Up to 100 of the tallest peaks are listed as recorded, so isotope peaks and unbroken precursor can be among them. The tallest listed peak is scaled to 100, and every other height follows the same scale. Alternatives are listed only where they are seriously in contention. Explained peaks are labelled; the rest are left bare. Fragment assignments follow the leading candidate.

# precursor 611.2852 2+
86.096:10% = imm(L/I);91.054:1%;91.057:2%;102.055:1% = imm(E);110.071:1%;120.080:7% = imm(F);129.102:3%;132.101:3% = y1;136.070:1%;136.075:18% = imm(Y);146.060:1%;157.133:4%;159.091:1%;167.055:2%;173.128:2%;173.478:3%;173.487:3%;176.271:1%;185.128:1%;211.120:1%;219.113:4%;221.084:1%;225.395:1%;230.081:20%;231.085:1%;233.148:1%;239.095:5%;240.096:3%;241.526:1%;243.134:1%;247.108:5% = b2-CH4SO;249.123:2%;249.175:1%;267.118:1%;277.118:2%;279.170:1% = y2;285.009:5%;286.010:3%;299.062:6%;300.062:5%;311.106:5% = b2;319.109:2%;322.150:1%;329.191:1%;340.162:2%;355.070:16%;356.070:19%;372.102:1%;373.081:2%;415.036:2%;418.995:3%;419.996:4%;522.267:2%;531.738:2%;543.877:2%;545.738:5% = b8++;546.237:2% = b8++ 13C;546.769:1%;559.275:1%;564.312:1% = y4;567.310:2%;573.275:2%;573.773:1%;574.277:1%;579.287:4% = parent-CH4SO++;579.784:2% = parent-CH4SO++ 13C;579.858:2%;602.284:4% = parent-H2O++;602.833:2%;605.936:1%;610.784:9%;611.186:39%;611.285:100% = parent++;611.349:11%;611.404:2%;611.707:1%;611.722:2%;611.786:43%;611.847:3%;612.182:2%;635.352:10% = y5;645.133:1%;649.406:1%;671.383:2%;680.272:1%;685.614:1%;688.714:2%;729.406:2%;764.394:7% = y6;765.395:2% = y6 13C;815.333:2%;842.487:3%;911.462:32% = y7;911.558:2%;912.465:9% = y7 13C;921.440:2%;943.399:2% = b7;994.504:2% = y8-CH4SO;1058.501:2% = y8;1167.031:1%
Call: YM(+15.99)FEAREFL, 0.99
Theoretical neutral mass: 1220.5536 Da
Error: +1.8 ppm
Protein's organism: Homo sapiens
Precursor neutral mass: 1220.556 Da
Residues whose order the peaks leave open: R6-E7

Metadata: The material is from Homo sapiens. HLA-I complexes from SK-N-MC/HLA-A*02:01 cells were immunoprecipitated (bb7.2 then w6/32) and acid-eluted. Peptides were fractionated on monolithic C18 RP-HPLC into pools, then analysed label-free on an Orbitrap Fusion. The sample: run type: fraction series; strain: SK-N-MC expressing HLA-A*02:01; material: cells; health: Ewing sarcoma; treatment: interferon gamma; dose: 100 IU/mL; time: 24 h; extract: HLA class I peptides (bb7.2 immunoprecipitation); fraction: 2. Protease digestion: not performed. The peptide ions were fragmented by HCD; the mass spectrometer was Orbitrap Fusion.